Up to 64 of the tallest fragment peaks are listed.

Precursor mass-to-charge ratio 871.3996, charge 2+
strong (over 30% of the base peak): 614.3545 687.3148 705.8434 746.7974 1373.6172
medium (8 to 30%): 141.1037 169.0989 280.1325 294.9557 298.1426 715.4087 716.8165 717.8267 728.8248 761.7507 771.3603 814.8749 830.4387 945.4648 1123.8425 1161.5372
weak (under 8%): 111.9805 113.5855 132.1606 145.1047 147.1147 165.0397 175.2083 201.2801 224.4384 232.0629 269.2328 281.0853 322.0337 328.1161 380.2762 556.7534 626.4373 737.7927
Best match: (ac)-ASPAPDDTDDTPQELK
Conf.: 99%
Modifications: acetylation on the N-terminus; Chemical formula: C72H112N18O32; Calculated monoisotopic mass: 1740.7690 Da; Bonds covered: 10 of 15; Stretches of unproven order: P5-D6, D7-T8, P12-L15
Fragment annotation:
147.1147	y1
614.3545	y5
715.4087	y6
830.4387	y7
945.4648	y8
1161.5372	y10
1373.6172	y12
687.3148	y12²⁺
771.3603	y14²⁺
814.8749	y15²⁺
298.1426	b3
280.1325	b3-H2O
141.1037	int(PA-CO)
169.0989	int(PA)
328.1161	int(PDD)

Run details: organism=Homo sapiens. Proteolysis: trypsin. Fragmentation type: HCD.